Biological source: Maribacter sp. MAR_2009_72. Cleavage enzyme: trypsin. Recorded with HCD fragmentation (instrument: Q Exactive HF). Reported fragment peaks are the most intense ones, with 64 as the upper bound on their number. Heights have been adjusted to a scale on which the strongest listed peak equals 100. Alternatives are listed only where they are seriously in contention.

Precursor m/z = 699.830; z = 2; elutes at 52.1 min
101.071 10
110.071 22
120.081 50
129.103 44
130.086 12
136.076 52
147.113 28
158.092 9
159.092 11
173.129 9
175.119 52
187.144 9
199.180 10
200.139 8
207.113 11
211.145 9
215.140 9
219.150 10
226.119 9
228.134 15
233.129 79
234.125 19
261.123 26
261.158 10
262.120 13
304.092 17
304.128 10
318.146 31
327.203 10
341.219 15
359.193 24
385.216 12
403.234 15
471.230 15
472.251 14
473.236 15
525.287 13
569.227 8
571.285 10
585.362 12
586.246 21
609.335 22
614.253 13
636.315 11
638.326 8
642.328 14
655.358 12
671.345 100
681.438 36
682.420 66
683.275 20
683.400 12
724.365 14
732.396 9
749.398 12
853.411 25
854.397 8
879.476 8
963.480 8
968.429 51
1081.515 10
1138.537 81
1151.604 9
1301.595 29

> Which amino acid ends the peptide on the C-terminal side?
Arginine (R)

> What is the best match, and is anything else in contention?
- PYGLDEDYSIAR	0.99

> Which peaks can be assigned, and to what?
Y immonium at 136.076, y1-NH3 at 158.092, y1 at 175.119, a2 at 233.129, b2 at 261.123, b3 at 318.146, y5 at 609.335, y6 at 724.365, y7 at 853.411, y8 at 968.429, y9 at 1081.515, y10 at 1138.537, y11 at 1301.595

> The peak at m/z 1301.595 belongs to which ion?
The peak at m/z 1301.595 belongs to y11, i.e. the last 11 residues (YGLDEDYSIAR), charge 1+.

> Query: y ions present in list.
y1, y5, y6, y7, y8, y9, y10 and y11.